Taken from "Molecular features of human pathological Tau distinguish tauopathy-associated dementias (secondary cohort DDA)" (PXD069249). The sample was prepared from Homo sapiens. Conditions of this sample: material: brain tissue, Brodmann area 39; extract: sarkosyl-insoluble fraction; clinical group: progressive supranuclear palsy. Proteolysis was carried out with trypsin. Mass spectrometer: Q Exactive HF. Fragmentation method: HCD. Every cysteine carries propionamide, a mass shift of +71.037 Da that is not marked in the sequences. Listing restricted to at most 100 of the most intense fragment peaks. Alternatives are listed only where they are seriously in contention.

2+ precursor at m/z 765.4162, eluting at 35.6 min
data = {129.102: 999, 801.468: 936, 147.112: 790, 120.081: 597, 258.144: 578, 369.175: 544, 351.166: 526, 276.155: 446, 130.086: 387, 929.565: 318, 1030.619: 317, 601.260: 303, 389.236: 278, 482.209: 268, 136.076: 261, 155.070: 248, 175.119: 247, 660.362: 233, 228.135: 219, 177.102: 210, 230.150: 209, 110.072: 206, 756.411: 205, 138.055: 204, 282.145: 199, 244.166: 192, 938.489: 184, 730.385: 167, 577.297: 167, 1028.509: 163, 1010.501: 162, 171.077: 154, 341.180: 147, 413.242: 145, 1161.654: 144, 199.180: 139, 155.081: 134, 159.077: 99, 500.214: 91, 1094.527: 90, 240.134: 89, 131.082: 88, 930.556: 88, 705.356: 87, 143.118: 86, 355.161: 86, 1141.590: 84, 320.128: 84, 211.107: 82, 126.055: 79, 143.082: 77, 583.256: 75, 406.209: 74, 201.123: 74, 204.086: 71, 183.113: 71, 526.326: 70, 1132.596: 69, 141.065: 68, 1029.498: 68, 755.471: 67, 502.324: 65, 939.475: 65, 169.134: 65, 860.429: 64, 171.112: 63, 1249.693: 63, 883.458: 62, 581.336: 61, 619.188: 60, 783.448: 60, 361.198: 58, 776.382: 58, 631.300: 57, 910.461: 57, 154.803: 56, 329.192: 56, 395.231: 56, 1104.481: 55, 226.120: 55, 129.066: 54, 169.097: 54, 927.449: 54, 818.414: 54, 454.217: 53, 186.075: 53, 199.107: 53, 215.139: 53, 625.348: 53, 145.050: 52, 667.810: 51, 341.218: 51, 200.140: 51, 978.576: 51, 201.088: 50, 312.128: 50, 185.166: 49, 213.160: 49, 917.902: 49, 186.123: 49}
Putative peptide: [-17.0265]-QVASMTKPTTIIEK
Estimated probability: 99%
Modified residues: cyclisation to pyroglutamate on the N-terminus
Molecular formula: C67H116N16O22S
Error: +0.5 ppm
Matched intensity: 61%
Bond coverage: 11 of 13
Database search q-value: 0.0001
Precursor neutral mass: 1528.818 Da
Ion assignments: {"y1-H2O": 129.102, "y7": 801.468, "y1": 147.112, "y2-H2O": 258.144, "b4": 369.175, "b4-H2O": 351.166, "y2": 276.155, "y1-NH3": 130.086, "y8": 929.565, "y9": 1030.619, "b6": 601.260, "y3": 389.236, "b5-H2O": 482.209, "y12++": 660.362, "internal-TK": 230.150, "precursor-H2O++": 756.411, "b3": 282.145, "b10": 1028.509, "b10-H2O": 1010.501, "a4": 341.180, "internal-PTTI": 413.242, "y10": 1161.654, "internal-AS": 159.077, "b5": 500.214, "internal-AS-CO": 131.082, "internal-VA-CO": 143.118, "b11": 1141.590, "internal-SMT": 320.128, "b2": 211.107, "b6-H2O": 583.256, "a2": 183.113, "internal-PTTII": 526.326, "internal-AS-H2O": 141.065, "y4": 502.324, "internal-VA": 171.112, "y10++": 581.336, "y7-H2O": 783.448, "b9": 927.449, "internal-PT": 199.107, "internal-TI": 215.139}